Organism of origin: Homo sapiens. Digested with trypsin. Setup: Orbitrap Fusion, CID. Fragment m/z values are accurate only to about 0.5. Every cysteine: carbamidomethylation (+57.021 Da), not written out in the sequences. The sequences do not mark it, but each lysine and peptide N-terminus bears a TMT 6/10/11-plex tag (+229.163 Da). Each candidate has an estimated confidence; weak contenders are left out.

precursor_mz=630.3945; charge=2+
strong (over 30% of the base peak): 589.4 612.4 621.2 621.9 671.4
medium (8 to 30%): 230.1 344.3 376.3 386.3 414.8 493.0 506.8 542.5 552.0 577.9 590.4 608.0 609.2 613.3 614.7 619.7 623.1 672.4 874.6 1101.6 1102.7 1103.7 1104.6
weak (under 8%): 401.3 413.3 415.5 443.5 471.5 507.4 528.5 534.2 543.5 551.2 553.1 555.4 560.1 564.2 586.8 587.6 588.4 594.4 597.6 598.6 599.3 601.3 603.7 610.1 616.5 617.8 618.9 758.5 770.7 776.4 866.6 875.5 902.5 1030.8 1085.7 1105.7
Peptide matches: {"RGLDVNK": "fair"}
Observed mass: 1258.774 Da
Peak annotations: 376.3 y1, 386.3 b1, 528.5 a3, 589.4 y3, 590.4 y3+i, 621.2 p-H2O(2+), 671.4 b4, 672.4 b4+i, 866.6 b6-H2O, 874.6 y6, 875.5 y6+i